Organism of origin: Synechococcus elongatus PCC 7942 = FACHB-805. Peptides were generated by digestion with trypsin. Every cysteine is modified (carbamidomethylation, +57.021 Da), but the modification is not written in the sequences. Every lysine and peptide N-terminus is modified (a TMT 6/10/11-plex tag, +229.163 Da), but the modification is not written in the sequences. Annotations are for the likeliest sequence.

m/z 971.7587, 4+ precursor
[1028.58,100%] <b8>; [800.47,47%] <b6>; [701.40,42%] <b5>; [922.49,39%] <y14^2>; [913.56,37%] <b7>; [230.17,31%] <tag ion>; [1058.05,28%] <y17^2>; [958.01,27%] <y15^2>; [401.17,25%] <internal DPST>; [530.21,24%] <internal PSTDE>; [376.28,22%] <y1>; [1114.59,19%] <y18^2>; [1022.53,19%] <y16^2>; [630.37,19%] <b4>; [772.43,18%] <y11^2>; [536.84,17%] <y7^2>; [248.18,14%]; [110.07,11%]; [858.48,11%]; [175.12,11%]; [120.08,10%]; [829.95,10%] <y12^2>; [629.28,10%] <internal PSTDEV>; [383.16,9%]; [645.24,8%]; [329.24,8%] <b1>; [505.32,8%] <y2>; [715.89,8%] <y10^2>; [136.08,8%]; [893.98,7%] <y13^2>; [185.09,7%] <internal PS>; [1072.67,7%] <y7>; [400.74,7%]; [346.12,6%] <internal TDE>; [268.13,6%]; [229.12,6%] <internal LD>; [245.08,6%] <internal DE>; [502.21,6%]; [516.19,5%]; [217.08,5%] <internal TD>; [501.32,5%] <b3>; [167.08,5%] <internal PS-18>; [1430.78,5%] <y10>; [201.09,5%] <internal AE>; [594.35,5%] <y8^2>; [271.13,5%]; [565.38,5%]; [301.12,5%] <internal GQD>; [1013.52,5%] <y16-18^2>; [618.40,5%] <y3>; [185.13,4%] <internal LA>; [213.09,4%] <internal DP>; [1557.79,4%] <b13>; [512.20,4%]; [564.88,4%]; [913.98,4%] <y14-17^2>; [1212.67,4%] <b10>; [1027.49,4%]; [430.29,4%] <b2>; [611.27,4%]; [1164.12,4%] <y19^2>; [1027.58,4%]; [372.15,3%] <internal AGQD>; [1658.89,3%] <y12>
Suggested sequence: VTAEAVLDPSTDEVLAEAGQDINEDLANRIEK
Confidence: very high, 99%
Theoretical neutral mass: 3883.0104 Da
Mass error: -1.2 ppm
Share of listed intensity explained: 83%